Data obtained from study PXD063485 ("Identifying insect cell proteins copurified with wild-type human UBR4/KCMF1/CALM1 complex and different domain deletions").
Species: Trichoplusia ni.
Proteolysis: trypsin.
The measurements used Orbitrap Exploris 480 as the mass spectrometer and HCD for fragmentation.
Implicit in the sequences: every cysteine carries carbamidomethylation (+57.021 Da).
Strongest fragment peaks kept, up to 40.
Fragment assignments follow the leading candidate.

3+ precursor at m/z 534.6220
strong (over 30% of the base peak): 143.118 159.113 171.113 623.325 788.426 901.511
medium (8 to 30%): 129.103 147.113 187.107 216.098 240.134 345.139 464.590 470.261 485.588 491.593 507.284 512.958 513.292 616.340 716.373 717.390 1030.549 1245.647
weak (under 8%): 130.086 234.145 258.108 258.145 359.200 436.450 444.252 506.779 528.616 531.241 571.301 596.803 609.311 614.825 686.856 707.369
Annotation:
mz,ion
129.103,y1-H2O
130.086,y1-NH3
143.118,a2
147.113,y1
159.113,int. VS-CO
171.113,b2
187.107,int. VS
216.098,int. SQ
234.145,y2
240.134,b3-H2O
258.108,int. QE
258.145,b3
345.139,int. SQE
359.200,y6²⁺
506.779,y9-H2O²⁺
528.616,precursor-H2O³⁺
571.301,y10-NH3²⁺
616.340,y5
623.325,y11²⁺
707.369,y13-H2O²⁺
716.373,y13²⁺
717.390,y6
788.426,y7
901.511,y8
1030.549,y9
1245.647,y11
Peptide call: AVSVSQELATPRESK, probability 99%
Mass error: +1.3 ppm; Explained intensity: 79%; Protein match: SWI/SNF-related matrix-associated actin-dependent regulator of chromatin subfamily B member 1-A isoform X1 (LOC113503098, A0A7E5WKR5); Location: 96-110; Observed mass: 1600.844 Da